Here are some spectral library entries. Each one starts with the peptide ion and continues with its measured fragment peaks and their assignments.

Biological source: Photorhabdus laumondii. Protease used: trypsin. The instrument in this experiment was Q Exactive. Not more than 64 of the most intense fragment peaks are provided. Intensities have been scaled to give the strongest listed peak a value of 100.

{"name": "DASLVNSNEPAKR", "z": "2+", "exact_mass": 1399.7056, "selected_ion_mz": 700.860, "peaks": [[98.060,3],[126.055,12],[128.082,2],[129.103,3],[138.055,100],[144.066,6],[159.077,5,"a2"],[168.066,38],[173.092,19],[173.128,3],[175.119,8,"y1"],[185.129,2],[185.165,2],[186.076,23],[187.071,9,"b2"],[201.124,4],[204.087,34],[222.098,4],[239.102,4],[244.130,2],[256.093,15,"b3-H2O"],[262.140,17],[274.103,24,"b3"],[276.108,15],[284.125,2],[301.140,3],[302.135,32],[328.153,2],[329.136,4],[341.183,4],[359.192,4,"a4"],[360.159,4],[369.177,22,"b4-H2O"],[373.174,2],[387.188,13,"b4"],[391.183,20],[427.184,3],[445.194,12],[458.240,4,"y8(2+)"],[468.245,2,"b5-H2O"],[471.304,14,"y4"],[479.187,3],[486.256,4,"b5"],[507.770,9,"y9(2+)"],[516.230,4],[534.241,57],[564.312,6,"y10(2+)"],[600.347,2,"y5"],[607.829,7,"y11(2+)"],[630.260,4],[643.347,3,"y12(2+)"],[691.859,3,"precursor-H2O(2+)"],[692.351,6,"precursor-NH3(2+)"],[714.391,7,"y6"],[719.310,20],[801.422,14,"y7"],[898.439,7,"y8-NH3"],[915.465,45,"y8"],[997.508,5,"y9-NH3"],[998.493,2],[1014.533,24,"y9"],[1025.504,2],[1127.626,3,"y10"],[1214.647,2,"y11"]]}
Estimated probability: 0.99

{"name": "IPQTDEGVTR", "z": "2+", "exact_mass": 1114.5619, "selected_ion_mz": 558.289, "peaks": [[84.045,2,"imm(E-H2O)"],[86.097,15,"imm(L/I)"],[98.061,1],[101.071,5,"imm(Q)"],[115.087,4],[120.081,1],[129.102,5],[175.120,4,"y1"],[183.149,8,"a2"],[198.124,5,"PQ-CO internal"],[211.144,7,"b2"],[226.119,22,"PQ internal"],[276.167,3,"y2"],[327.167,3,"PQT internal"],[339.204,1,"b3"],[432.257,6,"y4"],[442.194,2,"PQTD internal"],[444.214,10,"y8-H2O(2+)"],[453.222,2,"y8(2+)"],[492.741,16,"y9-H2O(2+)"],[493.236,22,"y9-NH3(2+)"],[501.747,100,"y9(2+)"],[561.300,9,"y5"],[676.328,9,"y6"],[726.426,5],[777.375,30,"y7"],[887.421,3,"y8-H2O"],[888.410,5,"y8-NH3"],[905.432,21,"y8"],[1002.487,10,"y9"]]}
Estimated probability: 0.99

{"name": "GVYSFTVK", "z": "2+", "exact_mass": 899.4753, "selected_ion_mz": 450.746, "peaks": [[72.082,24,"imm(V)"],[84.081,2,"imm(K-NH3)"],[86.097,13],[120.081,4,"imm(F)"],[129.103,100,"a2"],[130.087,2,"y1-NH3"],[136.076,39,"imm(Y)"],[143.118,7],[147.113,8,"y1"],[157.097,17,"b2"],[171.113,3],[173.129,2,"TV-CO internal"],[175.119,2],[187.144,7],[201.124,9,"TV internal"],[215.139,1],[223.108,3,"YS-CO internal"],[229.119,3],[231.113,1],[235.107,1,"SF internal"],[235.144,1],[246.182,6,"y2"],[251.103,3,"YS internal"],[318.145,3,"SFT-H2O internal"],[336.156,3,"SFT internal"],[347.230,6,"y3"],[357.178,1],[372.700,2,"y6(2+)"],[380.162,3],[417.213,2],[435.221,1,"SFTV internal"],[481.209,6],[494.298,6,"y4"],[499.219,4,"YSFT internal"],[562.264,1],[574.322,2],[580.278,2],[581.331,16,"y5"],[616.368,2],[673.389,4],[685.332,3],[726.385,2,"y6-H2O"],[729.453,2],[744.394,27,"y6"]]}
Estimated probability: 0.99

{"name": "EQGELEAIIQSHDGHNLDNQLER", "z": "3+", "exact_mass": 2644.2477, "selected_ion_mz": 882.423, "peaks": [[187.071,49,"GE internal"],[212.103,11],[223.071,9],[240.098,63,"b2-H2O"],[241.082,12,"b2-NH3"],[243.133,15,"EL internal"],[258.108,30,"b2"],[297.119,43,"b3-H2O"],[300.156,18,"GEL internal"],[314.171,17,"LEA internal"],[315.130,10,"b3"],[398.167,14],[409.135,22],[411.187,8],[426.162,63,"b4-H2O"],[444.172,11,"b4"],[493.240,8],[539.246,23,"b5-H2O"],[540.241,9,"b5-H2O isotope"],[545.305,8,"y4"],[598.294,8,"y10(2+)"],[655.808,9,"y11(2+)"],[659.347,31,"y5"],[668.287,19,"b6-H2O"],[724.338,16,"y12(2+)"],[739.325,16,"b7-H2O"],[767.853,26,"y13(2+)"],[768.351,28,"y13(2+) isotope"],[774.373,11,"y6"],[822.878,10,"b15(2+)"],[823.372,27,"y14-NH3(2+)"],[831.882,21,"y14(2+)"],[832.380,25,"y14(2+) isotope"],[870.420,8,"b8"],[871.074,16],[876.421,9,"precursor-H2O(3+)"],[879.915,11],[887.458,10,"y7"],[888.427,71,"y15(2+)"],[888.923,85,"y15(2+) isotope"],[936.458,8],[944.966,38,"y16(2+)"],[945.467,58,"y16(2+) isotope"],[971.977,13,"y17-NH3(2+)"],[980.486,68,"y17(2+)"],[980.984,99,"y17(2+) isotope"],[1001.501,14,"y8"],[1036.003,17,"y18-H2O(2+)"],[1036.500,29,"y18-NH3(2+)"],[1045.010,56,"y18(2+)"],[1045.506,93,"y18(2+) isotope"],[1093.041,10,"y19-NH3(2+)"],[1101.550,44,"y19(2+)"],[1102.048,77,"y19(2+) isotope"],[1166.568,12],[1186.075,13,"y21-NH3(2+)"],[1194.587,55,"y21(2+)"],[1195.082,100,"y21(2+) isotope"],[1292.600,9,"y11-H2O"],[1310.610,33,"y11"],[1447.669,9,"y12"],[1448.664,10,"y12 isotope"],[1534.709,11,"y13"],[1535.703,12,"y13 isotope"]]}
Estimated probability: 0.99